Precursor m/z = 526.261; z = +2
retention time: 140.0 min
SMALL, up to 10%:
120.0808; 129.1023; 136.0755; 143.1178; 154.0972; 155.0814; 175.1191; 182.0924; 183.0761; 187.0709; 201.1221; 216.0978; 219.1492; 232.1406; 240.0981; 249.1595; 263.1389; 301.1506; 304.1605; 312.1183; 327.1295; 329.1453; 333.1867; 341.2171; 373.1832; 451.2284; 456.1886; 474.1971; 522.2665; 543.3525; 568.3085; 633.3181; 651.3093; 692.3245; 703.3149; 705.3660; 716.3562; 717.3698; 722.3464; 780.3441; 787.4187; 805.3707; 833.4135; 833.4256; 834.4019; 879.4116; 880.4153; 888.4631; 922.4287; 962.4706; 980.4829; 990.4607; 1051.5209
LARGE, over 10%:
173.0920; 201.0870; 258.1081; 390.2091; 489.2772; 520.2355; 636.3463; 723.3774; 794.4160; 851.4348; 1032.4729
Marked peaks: y9 at 851.4348; y7 at 723.3774; y6 at 636.3463; y5 at 489.2772; y4 at 390.2091; a2 at 173.0920; b2 at 201.0870; b3 at 258.1081; y8 at 794.4160; y1 at 175.1191; a4 at 301.1506; y9-18 at 833.4256; y10-18 at 962.4706; y7-18 at 705.3660; imm F at 120.0808; parent at 1051.5209; y9-17 at 834.4019; b4 at 329.1453; y10 at 980.4829; b2-18 at 183.0761; internal-GAS at 216.0978; y3 at 333.1867; internal-EG at 187.0709; y4-17 at 373.1832; y2 at 232.1406; b3-18 at 240.0981
Leading candidate: AEGASFVGTGR
Posterior probability: 99%
PTMs: none; Formula: C44H70N14O16; Calculated mass: 1050.5094 Da; Termini: one end was not made by the enzyme

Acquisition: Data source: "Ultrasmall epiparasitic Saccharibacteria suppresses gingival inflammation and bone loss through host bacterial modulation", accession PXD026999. Source organism: Schaalia odontolytica. The study asks how association with the ultrasmall epibiont Saccharibacteria (TM7) changes its host bacterium Schaalia odontolytica XH001 and its ability to induce periodontal inflammation. Cell wall proteomes of XH001 cultures with and without the TM7 epibiont (5 biological replicates each) were compared by nanoLC-MS/MS. Conditions of this sample: material: cell wall; medium: brain heart infusion (BHI) broth; time: 24 h growth; extract: mutanolysin-released cell wall proteins. The proteins were cleaved with trypsin. Measured on Orbitrap Fusion.